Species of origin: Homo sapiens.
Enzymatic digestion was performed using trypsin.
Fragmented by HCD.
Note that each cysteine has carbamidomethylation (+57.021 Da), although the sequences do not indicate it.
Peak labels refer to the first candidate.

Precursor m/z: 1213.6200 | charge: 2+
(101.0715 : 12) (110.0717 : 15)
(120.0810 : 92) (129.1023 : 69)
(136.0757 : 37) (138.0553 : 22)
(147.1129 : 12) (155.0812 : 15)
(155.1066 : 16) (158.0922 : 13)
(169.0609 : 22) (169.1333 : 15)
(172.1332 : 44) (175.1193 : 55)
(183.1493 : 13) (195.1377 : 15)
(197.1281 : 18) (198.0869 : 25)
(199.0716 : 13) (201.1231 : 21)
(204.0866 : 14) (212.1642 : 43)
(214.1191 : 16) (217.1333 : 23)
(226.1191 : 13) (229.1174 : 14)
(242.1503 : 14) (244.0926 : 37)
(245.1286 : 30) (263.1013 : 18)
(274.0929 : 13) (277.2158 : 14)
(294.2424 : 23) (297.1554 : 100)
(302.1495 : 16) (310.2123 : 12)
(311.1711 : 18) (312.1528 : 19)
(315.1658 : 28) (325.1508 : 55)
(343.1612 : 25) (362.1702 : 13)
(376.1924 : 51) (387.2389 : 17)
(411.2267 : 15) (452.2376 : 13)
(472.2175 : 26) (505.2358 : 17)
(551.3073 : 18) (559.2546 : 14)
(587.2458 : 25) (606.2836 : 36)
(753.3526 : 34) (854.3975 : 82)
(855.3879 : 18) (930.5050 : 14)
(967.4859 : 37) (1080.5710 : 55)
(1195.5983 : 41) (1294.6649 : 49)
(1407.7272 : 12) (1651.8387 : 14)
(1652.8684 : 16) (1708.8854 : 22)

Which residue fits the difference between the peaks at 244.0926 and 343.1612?
Gap: 99.0686 | Match: valine (V) | Residue mass: 99.0684

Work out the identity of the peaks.
175.1193 is y1 +R; 376.1924 is y4 +GSG; 505.2358 is y5 +E; 606.2836 is y6 +T; 753.3526 is y7 +F; 854.3975 is y8 +T; 967.4859 is y9 +I; 1080.5710 is y10 +L; 1195.5983 is y11 +D; 1294.6649 is y12 +V; 1407.7272 is y13 +I; 1708.8854 is y16 +GPF; 244.0926 is b3 +EGG; 343.1612 is b4 +V; 158.0922 is y1-NH3; 302.1495 is y3-NH3; 169.0609 is b2-H2O; 325.1508 is b4-H2O; 472.2175 is b5-H2O; 587.2458 is b6-H2O; 315.1658 is a4; 155.0812 is GP internal; 201.1231 is DL-CO internal; 214.1191 is GGV internal; 217.1333 is PF-CO internal; 229.1174 is DL internal; 245.1286 is PF internal; 263.1013 is FD internal; 362.1702 is VFD internal; 120.0810 is imm(F)

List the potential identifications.
EGGVFDLGPFIVDLITFTEGSGR (0.99)

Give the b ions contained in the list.
b3 and b4.